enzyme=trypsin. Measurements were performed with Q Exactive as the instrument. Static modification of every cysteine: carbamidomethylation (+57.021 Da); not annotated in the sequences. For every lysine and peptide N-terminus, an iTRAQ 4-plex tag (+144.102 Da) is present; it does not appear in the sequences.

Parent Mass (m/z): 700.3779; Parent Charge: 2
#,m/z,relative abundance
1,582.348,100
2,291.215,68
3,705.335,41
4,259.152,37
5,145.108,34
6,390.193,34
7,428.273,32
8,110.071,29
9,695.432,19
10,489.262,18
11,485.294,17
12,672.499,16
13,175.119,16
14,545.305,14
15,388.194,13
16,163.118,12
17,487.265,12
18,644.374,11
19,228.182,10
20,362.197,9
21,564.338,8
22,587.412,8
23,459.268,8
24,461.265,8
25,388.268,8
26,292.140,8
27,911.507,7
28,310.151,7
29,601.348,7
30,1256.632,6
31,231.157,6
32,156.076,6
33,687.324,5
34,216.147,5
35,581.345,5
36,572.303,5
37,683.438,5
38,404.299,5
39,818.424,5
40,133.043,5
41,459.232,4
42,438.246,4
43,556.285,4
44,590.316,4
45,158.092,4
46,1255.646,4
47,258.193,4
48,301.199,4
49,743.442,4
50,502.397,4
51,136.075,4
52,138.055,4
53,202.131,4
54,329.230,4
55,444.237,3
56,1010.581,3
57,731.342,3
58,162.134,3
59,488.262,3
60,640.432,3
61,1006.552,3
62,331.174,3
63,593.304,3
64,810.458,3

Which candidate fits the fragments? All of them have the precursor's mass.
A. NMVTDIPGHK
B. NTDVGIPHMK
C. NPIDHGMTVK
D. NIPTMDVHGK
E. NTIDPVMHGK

The peptide is NMVTDIPGHK (A). Series b and y, matched ions: 13 for A, 2 for B, 2 for C, 3 for D and 3 for E.

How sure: 90%
Identified fragments: 110.071 -> imm H; 145.108 -> tag ion; 231.157 -> a1; 259.152 -> b1; 291.215 -> y1; 292.140 -> int. PGH; 362.197 -> a2; 390.193 -> b2; 428.273 -> y2; 461.265 -> a3; 485.294 -> y3; 489.262 -> b3; 564.338 -> y4-H2O; 572.303 -> b4-H2O; 582.348 -> y4; 687.324 -> b5-H2O; 695.432 -> y5; 705.335 -> b5; 810.458 -> y6; 818.424 -> b6; 911.507 -> y7; 1010.581 -> y8